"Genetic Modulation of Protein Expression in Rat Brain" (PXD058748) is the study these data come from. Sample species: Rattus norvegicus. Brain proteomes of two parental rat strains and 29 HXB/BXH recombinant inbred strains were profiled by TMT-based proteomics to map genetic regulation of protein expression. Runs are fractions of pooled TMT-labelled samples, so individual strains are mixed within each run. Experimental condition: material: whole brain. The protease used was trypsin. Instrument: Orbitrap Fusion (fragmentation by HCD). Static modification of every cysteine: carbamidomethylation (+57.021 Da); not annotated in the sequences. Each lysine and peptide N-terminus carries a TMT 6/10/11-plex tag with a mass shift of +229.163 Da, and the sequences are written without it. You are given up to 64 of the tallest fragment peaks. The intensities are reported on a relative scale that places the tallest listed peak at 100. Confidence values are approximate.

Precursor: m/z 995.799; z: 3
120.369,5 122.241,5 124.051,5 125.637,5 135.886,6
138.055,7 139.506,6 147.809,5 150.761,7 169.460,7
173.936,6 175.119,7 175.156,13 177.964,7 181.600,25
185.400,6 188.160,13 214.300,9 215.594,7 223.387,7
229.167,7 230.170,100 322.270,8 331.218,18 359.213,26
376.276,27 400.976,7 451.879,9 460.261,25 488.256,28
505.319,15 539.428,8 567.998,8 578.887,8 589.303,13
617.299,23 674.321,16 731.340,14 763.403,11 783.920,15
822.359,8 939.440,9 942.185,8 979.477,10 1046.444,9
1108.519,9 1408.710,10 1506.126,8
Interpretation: EEEGGEGEEEDTKESEEEEK
How sure: firm
Modified residues: only the fixed ones; Calculated monoisotopic mass: 2984.3714 Da; Cleavages seen: 12 of 19; Measured neutral mass: 2984.375 Da
Peak identities: 376.276 y1; 505.319 y2; 763.403 y4; 979.477 y6; 1108.519 y7; 783.920 y9²⁺; 359.213 b1; 488.256 b2; 617.299 b3; 674.321 b4; 731.340 b5; 1046.444 b8; 939.440 b13²⁺; 331.218 a1; 460.261 a2; 589.303 a3; 230.170 intact tag